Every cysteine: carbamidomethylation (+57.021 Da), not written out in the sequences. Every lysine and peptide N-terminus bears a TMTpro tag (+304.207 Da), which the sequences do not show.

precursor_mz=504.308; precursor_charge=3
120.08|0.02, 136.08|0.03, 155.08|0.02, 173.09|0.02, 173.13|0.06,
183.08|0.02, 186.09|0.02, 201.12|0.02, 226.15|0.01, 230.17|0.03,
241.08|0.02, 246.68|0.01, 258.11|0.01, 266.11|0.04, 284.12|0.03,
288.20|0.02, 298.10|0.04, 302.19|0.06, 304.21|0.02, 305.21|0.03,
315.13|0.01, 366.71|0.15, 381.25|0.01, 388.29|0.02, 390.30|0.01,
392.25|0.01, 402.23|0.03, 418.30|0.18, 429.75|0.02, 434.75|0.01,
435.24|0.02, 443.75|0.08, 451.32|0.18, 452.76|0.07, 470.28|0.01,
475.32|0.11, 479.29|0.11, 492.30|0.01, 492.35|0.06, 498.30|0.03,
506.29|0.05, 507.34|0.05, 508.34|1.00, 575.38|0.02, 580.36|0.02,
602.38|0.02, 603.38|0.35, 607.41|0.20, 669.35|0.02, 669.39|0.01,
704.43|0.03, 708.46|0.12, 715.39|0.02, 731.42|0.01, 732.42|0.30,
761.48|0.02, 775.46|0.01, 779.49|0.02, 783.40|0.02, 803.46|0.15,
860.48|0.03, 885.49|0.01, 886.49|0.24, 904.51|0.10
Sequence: LGQEATVGK
Conf.: confident, 99%
Explained intensity: 74%
Backbone bonds with an ion: 8 of 8
Protein: ATP-citrate synthase (ACLY, P53396)
Species: Homo sapiens
Explained peaks: 508.34 y2; 603.38 b3; 732.42 b4; 886.49 b6-H2O; 607.41 y3; 418.30 b1; 451.32 y1; 803.46 b5; 708.46 y4; 475.32 b2; 904.51 b6; 173.13 internal TV-CO; 305.21 intact tag; 498.30 parent-H2O^3+; 704.43 a4; 155.08 internal AT-H2O; 715.39 b4-NH3; 575.38 a3; 304.21 y3^2+; 186.09 internal GQ; 201.12 internal TV; 173.09 internal AT; 779.49 y5; 761.48 y5-H2O; 390.30 a1; 775.46 a5; 381.25 y5-H2O^2+; 315.13 internal GQE; 258.11 internal QE

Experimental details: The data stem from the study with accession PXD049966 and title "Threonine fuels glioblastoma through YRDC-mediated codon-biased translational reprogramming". Sample: Homo sapiens. The sample: strain: GSC456; material: glioblastoma stem cells; health: glioblastoma; fraction: 04. Digest: trypsin. Instrument: Orbitrap Fusion Lumos (fragmentation by HCD).